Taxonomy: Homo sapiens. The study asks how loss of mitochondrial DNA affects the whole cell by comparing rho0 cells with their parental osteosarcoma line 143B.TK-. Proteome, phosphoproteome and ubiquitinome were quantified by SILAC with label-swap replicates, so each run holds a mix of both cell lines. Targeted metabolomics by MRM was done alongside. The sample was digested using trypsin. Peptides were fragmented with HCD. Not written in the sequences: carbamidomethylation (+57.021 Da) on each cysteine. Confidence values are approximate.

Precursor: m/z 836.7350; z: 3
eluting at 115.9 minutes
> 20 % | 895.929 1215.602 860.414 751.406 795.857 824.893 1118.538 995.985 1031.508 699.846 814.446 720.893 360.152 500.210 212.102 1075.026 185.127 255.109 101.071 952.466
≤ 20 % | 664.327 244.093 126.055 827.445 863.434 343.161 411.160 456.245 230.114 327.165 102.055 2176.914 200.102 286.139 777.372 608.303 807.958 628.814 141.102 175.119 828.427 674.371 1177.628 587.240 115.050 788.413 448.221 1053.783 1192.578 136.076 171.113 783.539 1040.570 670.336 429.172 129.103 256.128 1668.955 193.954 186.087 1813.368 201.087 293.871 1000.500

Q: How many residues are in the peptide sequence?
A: 24 residues in total.

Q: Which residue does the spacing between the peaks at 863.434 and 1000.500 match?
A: With a residue mass of 137.059, histidine (H) matches the gap of 137.066.

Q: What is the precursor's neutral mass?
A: It comes to 2507.183 Da, via (m/z − 1.00728) × 3.

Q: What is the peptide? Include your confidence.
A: (+43.01)-TQSSASLAASYAAQQHPQAAASYR [0.99]

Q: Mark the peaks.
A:
  895.93 y17++
  860.41 b9
  824.89 y15++
  1118.54 y22++
  995.99 y19++
  1031.51 y20++
  699.85 y13++
  360.15 b3
  500.21 b5-H2O
  212.10 int(AAS-H2O)
  1075.03 y21++
  185.13 int(LA)
  255.11 b2-H2O
  101.07 imm Q
  952.47 y18++
  664.33 y12++
  863.43 y8
  230.11 int(AAS)
  200.10 int(AQ)
  628.81 y11++
  175.12 y1
  587.24 b6-H2O
  136.08 imm Y
  429.17 b4-H2O
  1000.50 y9

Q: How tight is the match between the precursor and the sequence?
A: Since the calculated m/z is 836.7336, the error works out to +1.7 ppm.